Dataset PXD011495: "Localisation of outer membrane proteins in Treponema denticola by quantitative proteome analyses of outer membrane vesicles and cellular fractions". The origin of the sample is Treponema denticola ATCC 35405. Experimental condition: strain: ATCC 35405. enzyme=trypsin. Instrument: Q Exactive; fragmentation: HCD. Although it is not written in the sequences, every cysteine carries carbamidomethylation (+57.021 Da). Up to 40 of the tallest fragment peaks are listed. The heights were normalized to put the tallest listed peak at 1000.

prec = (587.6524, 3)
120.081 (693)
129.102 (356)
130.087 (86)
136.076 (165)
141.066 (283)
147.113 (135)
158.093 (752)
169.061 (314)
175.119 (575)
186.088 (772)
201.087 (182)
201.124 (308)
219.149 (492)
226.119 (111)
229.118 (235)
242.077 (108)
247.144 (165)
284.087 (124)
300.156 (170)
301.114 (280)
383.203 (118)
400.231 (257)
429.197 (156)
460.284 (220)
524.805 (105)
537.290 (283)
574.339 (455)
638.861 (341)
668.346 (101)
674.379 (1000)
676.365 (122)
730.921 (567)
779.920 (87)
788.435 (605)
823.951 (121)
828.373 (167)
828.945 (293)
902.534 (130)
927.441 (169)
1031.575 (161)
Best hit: NADIAEVEIIRHPQR
Chance of being right: 99%
Mods: none
Explained intensity: 73%
Taxon: Treponema denticola
Measured neutral mass: 1759.935 Da
Order not shown by the fragments: I9-R11, P13-Q14
Marked peaks:
y1 +R	175.119
y3 +PQ	400.231
y4 +H	537.290
y7²⁺ +IIR	460.284
y8²⁺ +E	524.805
y9²⁺ +V	574.339
y10²⁺ +E	638.861
y11²⁺ +A	674.379
y12²⁺ +I	730.921
y13²⁺ +D	788.435
y14²⁺ +A	823.951
b2 +NA	186.088
b3 +D	301.114
y3-NH3	383.203
y5-NH3	676.365
y7-NH3	902.534
y8-NH3	1031.575
y13-NH3²⁺	779.920
b2-NH3	169.061
b3-NH3	284.087
a2	158.093
int. AE	201.087
int. DI-CO	201.124
int. PQ	226.119
int. DI	229.118
int. ADI	300.156
int. DIAE	429.197